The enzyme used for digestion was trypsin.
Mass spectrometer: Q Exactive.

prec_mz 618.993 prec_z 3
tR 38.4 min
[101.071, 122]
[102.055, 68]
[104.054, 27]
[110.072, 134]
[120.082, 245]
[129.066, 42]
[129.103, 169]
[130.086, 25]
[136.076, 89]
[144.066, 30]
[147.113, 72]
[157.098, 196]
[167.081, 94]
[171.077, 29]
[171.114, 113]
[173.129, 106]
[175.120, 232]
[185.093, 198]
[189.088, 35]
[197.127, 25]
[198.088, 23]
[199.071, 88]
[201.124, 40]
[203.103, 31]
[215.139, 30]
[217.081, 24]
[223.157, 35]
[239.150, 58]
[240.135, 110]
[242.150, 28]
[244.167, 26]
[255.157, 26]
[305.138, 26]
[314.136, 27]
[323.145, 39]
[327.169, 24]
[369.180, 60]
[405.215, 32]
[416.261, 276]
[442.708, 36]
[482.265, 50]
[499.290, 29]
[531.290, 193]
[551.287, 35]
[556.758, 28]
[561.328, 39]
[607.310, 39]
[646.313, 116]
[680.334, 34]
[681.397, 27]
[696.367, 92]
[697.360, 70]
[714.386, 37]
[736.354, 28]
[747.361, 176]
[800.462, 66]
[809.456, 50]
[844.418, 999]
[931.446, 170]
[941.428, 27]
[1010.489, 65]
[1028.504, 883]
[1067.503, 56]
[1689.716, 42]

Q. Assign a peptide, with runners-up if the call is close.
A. QKELQSIPSPTDDQIR
Conf.: secure
Alternative assignments: none close

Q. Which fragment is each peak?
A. 101.071: a1 | 102.055: imm. E | 173.129: int(SI-CO) | 175.120: y1 | 185.093: b3-NH3^2 | 189.088: int(TD-CO) | 199.071: int(TD-H2O) | 201.124: int(SI) | 217.081: int(TD) | 239.150: b2-H2O | 240.135: b2-NH3 | 242.150: int(LQ) | 314.136: int(PTD) | 369.180: b3-NH3 | 416.261: y3 | 482.265: b4-NH3 | 499.290: b4 | 531.290: y4 | 646.313: y5 | 696.367: b6-H2O | 697.360: b6-NH3 | 714.386: b6 | 747.361: y6 | 809.456: b7-H2O | 844.418: y7 | 931.446: y8 | 1010.489: y9-H2O | 1028.504: y9

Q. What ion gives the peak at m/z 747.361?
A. The identity of the m/z 747.361 peak is y6: the last 6 residues (TDDQIR), charge 1+.

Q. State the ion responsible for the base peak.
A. m/z 844.418 represents y7, namely the last 7 residues (PTDDQIR), charge 1+.

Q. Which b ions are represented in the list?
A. b4 and b6.

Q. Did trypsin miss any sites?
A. 1 missed: after K2.